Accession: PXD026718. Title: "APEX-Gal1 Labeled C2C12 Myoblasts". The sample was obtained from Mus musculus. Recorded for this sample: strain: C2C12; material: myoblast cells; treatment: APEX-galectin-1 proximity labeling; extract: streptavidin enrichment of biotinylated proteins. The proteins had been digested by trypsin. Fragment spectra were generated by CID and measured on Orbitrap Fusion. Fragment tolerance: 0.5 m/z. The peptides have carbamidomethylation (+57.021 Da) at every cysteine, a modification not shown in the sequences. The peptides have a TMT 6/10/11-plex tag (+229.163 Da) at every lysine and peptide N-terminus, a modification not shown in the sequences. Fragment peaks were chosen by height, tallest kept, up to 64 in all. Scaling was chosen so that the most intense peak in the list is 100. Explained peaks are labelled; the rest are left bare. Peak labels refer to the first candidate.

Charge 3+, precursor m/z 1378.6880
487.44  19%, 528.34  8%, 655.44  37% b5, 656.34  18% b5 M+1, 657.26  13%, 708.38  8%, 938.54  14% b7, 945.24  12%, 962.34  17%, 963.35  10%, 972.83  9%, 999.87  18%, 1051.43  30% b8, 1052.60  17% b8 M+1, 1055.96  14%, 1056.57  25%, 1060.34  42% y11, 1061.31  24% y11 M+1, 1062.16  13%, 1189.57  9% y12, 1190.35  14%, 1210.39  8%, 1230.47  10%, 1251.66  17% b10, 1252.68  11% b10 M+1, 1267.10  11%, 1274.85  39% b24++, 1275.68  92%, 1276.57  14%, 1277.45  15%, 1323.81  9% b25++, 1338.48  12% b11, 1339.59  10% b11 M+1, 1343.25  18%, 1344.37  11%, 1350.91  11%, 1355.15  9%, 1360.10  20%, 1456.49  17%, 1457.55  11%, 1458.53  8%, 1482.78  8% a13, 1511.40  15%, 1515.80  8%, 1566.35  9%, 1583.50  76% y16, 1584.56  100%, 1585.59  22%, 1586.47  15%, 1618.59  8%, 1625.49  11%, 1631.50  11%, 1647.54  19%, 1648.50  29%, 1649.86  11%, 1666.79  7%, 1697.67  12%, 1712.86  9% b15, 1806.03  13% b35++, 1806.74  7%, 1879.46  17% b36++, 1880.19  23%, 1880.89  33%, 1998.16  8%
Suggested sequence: SGLPAPWLSLSGDDSGDLLPGGNLPPEAEPQGANAFPATS selected as M+2 (0.90)
Mods: only the fixed ones; Formula: C180[13C]4H280N45[15N]O62; Theoretical neutral mass: 4131.0276 Da; From protein: IgG receptor FcRn large subunit p51 (Fcgrt, Q61559); Organism: Mus musculus; Precursor neutral mass: 4133.042 Da (M+2 peak); Residues the ladder does not order: S1-A5, P6-W7, S9-L10, G12-S15, G16-L24, P26-A28, P30-A35, P37-S40